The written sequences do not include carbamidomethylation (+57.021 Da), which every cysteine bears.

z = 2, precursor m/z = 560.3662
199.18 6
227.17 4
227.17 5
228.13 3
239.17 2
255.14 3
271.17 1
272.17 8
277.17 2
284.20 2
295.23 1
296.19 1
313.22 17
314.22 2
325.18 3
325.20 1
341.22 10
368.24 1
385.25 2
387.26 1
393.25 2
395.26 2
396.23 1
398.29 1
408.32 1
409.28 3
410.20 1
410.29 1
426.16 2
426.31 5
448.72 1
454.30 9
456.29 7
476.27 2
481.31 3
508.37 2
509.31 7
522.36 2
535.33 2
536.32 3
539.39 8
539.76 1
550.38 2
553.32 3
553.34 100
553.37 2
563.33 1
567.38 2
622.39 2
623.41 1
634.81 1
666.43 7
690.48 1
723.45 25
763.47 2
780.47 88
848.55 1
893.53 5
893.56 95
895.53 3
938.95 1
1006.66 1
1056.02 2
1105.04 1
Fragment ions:
  272.17 y2
  385.25 y3
  456.29 y4
  553.34 y5
  277.17 y5^2
  666.43 y6
  723.45 y7
  780.47 y8
  893.56 y9
  227.17 b2
  454.30 b5
  567.38 b6
  848.55 b9
  255.14 y2-17
  536.32 y5-17
  325.20 y6-17^2
  199.18 a2
  539.39 a6
  228.13 int(LGG)
  284.20 int(ILG)
  325.18 int(GGLP)
  341.22 int(ILGG)
  395.26 int(LPAL)
Match: LILGGLPALPR
Assignment confidence: 99%
Modified residues: none | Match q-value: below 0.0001 | From protein: TetR-family transcriptional regulator (CCNA_00811, A0A0H3C7V1) | Precursor neutral mass: 1118.718 Da | Stretches of unproven order: P10-R11

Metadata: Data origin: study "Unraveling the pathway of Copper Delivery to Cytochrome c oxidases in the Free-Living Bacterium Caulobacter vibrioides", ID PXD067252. The sample originates from Caulobacter vibrioides NA1000. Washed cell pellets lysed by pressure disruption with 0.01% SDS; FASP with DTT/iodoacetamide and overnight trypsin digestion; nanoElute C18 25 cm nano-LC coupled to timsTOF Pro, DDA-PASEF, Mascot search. Conditions of this sample: strain: NA1000; material: whole cells. Digest: trypsin. Spectrometer: timsTOF Pro.